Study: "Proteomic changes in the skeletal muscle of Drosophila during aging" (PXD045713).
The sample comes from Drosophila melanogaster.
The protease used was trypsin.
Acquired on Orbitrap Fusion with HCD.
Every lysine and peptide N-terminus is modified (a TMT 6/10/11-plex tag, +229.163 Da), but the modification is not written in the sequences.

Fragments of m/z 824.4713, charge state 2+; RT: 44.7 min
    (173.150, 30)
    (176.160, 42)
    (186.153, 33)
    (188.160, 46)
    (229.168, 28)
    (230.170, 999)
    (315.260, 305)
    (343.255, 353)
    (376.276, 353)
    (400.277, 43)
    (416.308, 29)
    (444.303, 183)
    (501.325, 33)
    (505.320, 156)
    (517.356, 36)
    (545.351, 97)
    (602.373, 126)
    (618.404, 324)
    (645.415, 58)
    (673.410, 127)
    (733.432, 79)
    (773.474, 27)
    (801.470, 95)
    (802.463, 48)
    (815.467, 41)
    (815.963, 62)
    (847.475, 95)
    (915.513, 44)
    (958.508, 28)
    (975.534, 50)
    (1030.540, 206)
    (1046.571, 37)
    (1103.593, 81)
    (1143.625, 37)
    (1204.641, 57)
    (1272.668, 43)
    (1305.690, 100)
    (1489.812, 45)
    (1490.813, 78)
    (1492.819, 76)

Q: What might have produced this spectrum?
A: ITTGAQNDLEK (0.99)

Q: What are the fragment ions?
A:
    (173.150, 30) unknown
    (176.160, 42) unknown
    (186.153, 33) unknown
    (188.160, 46) unknown
    (229.168, 28) unknown
    (230.170, 999) cleaved tag
    (315.260, 305) a1
    (343.255, 353) b1
    (376.276, 353) y1
    (400.277, 43) unknown
    (416.308, 29) a2
    (444.303, 183) b2
    (501.325, 33) unknown
    (505.320, 156) y2
    (517.356, 36) a3
    (545.351, 97) b3
    (602.373, 126) b4
    (618.404, 324) y3
    (645.415, 58) a5
    (673.410, 127) b5
    (733.432, 79) y4
    (773.474, 27) a6
    (801.470, 95) b6
    (802.463, 48) unknown
    (815.467, 41) parent-H2O 2+
    (815.963, 62) parent-NH3 2+
    (847.475, 95) y5
    (915.513, 44) b7
    (958.508, 28) y6-NH3
    (975.534, 50) y6
    (1030.540, 206) b8
    (1046.571, 37) y7
    (1103.593, 81) y8
    (1143.625, 37) b9
    (1204.641, 57) y9
    (1272.668, 43) b10
    (1305.690, 100) y10
    (1489.812, 45) unknown
    (1490.813, 78) unknown
    (1492.819, 76) unknown

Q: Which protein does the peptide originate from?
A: EG:100G10.7 protein (Spg7, O76867), residues 677 to 687.

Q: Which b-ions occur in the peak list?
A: b1, b2, b3, b4, b5, b6, b7, b8, b9 and b10.

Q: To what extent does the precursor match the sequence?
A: Calc. m/z 824.4695, error +2.2 ppm.